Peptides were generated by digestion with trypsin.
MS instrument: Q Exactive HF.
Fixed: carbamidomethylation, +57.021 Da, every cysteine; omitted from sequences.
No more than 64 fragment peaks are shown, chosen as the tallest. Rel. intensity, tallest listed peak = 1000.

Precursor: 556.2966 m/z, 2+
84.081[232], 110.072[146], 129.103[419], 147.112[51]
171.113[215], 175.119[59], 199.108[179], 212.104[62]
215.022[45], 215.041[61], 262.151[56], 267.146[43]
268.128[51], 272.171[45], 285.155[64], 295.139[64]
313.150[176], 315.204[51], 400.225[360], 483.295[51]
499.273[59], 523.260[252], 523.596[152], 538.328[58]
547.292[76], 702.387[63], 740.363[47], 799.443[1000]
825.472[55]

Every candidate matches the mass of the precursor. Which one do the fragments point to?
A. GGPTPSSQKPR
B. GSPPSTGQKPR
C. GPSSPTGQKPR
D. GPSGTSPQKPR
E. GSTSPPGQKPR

Option A, GGPTPSSQKPR. The b and y ion matches total 8 for A, 2 for B, 2 for C, 2 for D and 2 for E.

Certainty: high, 99%
Annotation:
y7 799.44
y7^2 400.23
Imm-K-NH3 84.08
internal PT-CO 171.11
internal PT 199.11
b4 313.15
precursor-H2O^2 547.29
a4 285.16
b4-H2O 295.14
y6 702.39
b3 212.10
y9^2 499.27
y1 175.12
y2 272.17